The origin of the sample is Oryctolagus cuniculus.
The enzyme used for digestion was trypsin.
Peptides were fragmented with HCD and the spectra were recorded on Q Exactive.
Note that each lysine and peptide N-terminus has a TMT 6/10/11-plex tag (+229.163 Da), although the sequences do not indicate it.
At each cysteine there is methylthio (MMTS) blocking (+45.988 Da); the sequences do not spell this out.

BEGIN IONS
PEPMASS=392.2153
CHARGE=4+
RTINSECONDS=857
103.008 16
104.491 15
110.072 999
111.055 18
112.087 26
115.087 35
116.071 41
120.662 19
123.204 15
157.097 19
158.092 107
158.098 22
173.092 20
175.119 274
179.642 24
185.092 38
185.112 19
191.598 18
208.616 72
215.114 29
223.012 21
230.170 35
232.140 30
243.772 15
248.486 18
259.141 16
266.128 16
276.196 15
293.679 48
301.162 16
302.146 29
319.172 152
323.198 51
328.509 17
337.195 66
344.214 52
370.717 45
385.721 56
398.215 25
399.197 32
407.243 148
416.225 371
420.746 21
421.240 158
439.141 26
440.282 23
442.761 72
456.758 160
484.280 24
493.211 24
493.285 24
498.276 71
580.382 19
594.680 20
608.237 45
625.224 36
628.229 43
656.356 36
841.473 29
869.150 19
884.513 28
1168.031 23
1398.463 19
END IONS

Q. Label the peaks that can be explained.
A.
y(1): 175.12
y(2): 232.14
y(3): 319.17
y(4): 416.23
y(4) 2+: 208.62
b(3) 2+: 293.68
b(4) 2+: 337.20
b(5) 2+: 385.72
b(6): 841.47
b(6) 2+: 421.24
b(7) 2+: 456.76
y(1)-NH3: 158.09
y(2)-NH3: 215.11
y(3)-H2O: 301.16
y(3)-NH3: 302.15
y(4)-H2O: 398.22
y(4)-NH3: 399.20
b(2)-NH3: 440.28
b(4)-NH3: 656.36
b(8)-H2O 2+: 498.28
int. SP-CO: 157.10
int. AT: 173.09
int. SP: 185.09
Imm-H: 110.07
Imm-R-NH3: 112.09
whole tag: 230.17

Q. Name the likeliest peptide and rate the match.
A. RAESPAATHPSGR, probability 99%

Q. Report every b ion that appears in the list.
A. b3, b4, b5, b6 and b7.

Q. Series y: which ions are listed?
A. y1, y2, y3 and y4.